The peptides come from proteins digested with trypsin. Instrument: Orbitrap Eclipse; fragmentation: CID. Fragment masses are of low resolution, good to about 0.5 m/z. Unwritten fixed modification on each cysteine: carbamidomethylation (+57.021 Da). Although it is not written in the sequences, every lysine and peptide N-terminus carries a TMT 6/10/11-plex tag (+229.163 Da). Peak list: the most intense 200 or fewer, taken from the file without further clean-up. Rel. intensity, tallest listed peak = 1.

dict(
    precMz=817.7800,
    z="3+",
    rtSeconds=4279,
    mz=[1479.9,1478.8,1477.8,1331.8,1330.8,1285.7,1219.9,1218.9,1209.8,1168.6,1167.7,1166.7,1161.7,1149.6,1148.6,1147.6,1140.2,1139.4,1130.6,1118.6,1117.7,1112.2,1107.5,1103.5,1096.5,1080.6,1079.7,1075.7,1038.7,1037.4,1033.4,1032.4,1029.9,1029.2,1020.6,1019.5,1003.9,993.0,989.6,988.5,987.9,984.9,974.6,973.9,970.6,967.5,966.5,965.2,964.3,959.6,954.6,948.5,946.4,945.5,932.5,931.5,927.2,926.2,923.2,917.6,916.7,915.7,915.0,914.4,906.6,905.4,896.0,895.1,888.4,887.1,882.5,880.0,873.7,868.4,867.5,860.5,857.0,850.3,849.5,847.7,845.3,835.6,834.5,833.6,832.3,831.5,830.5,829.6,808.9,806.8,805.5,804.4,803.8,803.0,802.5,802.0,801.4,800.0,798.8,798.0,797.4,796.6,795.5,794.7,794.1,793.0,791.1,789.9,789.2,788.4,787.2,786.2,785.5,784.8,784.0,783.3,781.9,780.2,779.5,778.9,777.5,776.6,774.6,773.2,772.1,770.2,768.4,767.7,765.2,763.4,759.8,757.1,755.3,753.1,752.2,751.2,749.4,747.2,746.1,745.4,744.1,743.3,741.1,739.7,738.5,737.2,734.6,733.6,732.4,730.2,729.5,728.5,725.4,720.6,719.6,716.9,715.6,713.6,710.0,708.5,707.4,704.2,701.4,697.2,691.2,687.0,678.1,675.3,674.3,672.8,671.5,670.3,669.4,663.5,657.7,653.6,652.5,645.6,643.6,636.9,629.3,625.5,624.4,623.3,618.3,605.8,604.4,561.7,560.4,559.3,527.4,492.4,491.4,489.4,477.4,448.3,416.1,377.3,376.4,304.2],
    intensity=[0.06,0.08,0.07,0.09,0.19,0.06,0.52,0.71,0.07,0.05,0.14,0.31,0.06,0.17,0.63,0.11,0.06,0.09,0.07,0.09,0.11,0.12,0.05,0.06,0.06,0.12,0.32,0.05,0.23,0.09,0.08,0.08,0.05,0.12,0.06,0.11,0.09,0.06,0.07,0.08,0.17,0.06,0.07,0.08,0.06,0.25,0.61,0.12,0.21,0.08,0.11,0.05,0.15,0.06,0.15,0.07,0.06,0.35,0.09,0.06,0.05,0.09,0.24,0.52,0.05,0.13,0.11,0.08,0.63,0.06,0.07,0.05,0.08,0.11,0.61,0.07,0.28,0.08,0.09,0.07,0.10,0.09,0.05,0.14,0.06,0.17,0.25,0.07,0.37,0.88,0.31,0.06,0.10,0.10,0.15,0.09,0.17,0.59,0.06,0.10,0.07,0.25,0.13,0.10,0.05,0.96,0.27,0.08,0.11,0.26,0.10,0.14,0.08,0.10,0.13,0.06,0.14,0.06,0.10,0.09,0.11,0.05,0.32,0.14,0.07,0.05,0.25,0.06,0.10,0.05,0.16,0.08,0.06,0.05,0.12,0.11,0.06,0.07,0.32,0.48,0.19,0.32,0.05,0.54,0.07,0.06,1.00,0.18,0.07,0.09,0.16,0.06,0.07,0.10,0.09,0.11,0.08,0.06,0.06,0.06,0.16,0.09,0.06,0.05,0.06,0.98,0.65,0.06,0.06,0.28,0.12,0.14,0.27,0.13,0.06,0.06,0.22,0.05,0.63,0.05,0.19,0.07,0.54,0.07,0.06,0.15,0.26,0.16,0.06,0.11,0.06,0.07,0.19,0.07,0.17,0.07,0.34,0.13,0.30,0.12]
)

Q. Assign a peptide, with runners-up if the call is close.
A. FAIGSQVSEHSIVQDFTK, probability 99%

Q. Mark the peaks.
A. b11++ at 687.0, b13++ at 793.0, b10++ at 643.6, b9 at 1148.6, y6 at 966.5, y5 at 867.5, y3 at 624.4, b15++ at 914.4, b12++ at 743.3, y7 at 1079.7, y8 at 1166.7, y1 at 376.4, b14++ at 857.0, y6 13C at 967.5, y9++ at 652.5, b16++ at 987.9, y2 at 477.4, b7 at 932.5, y8 13C at 1167.7, b6 at 833.6, y7 13C at 1080.6, y5 13C at 868.4, y10++ at 716.9, b8 at 1019.5, y5-H2O at 849.5, b2 at 448.3, b9-H2O at 1130.6, y3 13C at 625.5, b8 13C at 1020.6, y14++ at 917.6, b4 at 618.3, b10 at 1285.7, y6-H2O at 948.5, b6 13C at 834.5

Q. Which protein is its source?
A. DNA replication licensing factor MCM5 (Mcm5, P49718), residues 683 to 700.

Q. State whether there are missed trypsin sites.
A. No.

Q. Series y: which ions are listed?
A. y1, y2, y3, y5, y6, y7, y8, y9, y10 and y14.